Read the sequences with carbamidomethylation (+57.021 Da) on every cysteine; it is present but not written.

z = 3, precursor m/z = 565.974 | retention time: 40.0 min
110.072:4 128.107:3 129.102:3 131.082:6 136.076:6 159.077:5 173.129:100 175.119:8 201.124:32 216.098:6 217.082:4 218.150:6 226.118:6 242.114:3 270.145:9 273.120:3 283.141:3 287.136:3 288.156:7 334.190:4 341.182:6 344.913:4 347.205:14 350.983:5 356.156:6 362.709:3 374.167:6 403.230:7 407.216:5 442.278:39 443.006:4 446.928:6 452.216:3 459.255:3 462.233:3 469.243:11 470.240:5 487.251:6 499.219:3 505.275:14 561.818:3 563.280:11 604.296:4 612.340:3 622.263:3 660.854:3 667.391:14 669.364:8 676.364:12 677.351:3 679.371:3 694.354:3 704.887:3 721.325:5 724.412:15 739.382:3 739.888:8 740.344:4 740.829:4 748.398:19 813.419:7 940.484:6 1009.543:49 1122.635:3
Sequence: SLSANTLPVHITDATR - almost certain
Calculated monoisotopic mass: 1694.8951 Da
Cleavages seen: 12 of 15
Precursor neutral mass: 1694.900 Da
Residues whose order the peaks leave open: S1-L2, P8-V9, A14-T15
Ions assigned:
- 110.072: H immonium
- 131.082: int SA-CO
- 159.077: int SA
- 173.129: a2
- 175.119: y1
- 201.124: b2
- 216.098: int NT
- 217.082: int TD
- 270.145: b3-H2O
- 273.120: int SAN
- 287.136: int ANT
- 288.156: b3
- 334.190: int PVH
- 341.182: b4-H2O
- 347.205: y3
- 374.167: int SANT
- 407.216: y7++
- 462.233: y4
- 505.275: y9++
- 561.818: y10++
- 563.280: y5
- 612.340: y11++
- 660.854: y12-NH3++
- 669.364: y12++
- 676.364: y6
- 704.887: y13++
- 739.888: y14-NH3++
- 748.398: y14++
- 813.419: y7
- 1009.543: y9
- 1122.635: y10

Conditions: Organism(s): Homo sapiens. Dissociation method: HCD.